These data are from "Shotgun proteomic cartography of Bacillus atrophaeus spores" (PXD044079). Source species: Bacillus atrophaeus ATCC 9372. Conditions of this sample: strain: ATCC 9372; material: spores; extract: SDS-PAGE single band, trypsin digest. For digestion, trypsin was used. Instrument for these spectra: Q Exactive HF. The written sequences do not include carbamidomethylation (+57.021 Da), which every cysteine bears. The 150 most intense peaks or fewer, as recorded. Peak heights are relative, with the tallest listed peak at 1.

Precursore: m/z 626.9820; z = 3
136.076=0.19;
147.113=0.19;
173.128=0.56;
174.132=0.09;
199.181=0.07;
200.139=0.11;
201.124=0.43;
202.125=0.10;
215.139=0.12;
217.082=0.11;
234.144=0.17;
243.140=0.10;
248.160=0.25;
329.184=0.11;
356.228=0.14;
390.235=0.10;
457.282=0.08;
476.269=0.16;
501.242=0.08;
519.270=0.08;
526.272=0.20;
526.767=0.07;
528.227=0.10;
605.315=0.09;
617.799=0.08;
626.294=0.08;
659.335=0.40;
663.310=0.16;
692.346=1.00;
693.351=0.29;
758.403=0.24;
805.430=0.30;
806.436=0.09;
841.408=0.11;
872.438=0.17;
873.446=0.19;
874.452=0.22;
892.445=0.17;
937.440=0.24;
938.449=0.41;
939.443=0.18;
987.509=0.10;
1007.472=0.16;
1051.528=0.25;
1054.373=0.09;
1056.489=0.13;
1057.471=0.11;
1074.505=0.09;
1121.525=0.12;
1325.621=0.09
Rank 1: NKLTSDVNDSISEDTIK [99%]
Mods: none | Mass error: +1.3 ppm | Share of listed intensity explained: 64% | Bond coverage: 12 of 16 | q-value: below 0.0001 | Protein match: Membrane associate hydrolase (BATR1942_10975, A0ABM5LZ84) | Location: 133-149 | Observed mass: 1877.924 Da | Stretches of unproven order: N1-K2, S5-D6, D14-I16
Fragment assignments: y(1) at 147.113, y(4) at 476.269, y(5) at 605.315, y(6) at 692.346, y(7) at 805.430, y(8) at 892.445, y(9) at 1007.472, y(10) at 1121.525, b(2) at 243.140, b(3) at 356.228, b(4) at 457.282, b(6) at 659.335, b(7) at 758.403, b(8) at 872.438, b(10) at 1074.505, y(8)-H2O at 874.452, b(10)-H2O at 1056.489, b(10)-NH3 at 1057.471, internal SI-CO at 173.128, internal SI at 201.124, internal LT at 215.139, internal SE at 217.082, internal SI-CO M+1 at 174.132, internal SI M+1 at 202.125, y(6) M+1 at 693.351, y(7) M+1 at 806.436, b(8) M+1 at 873.446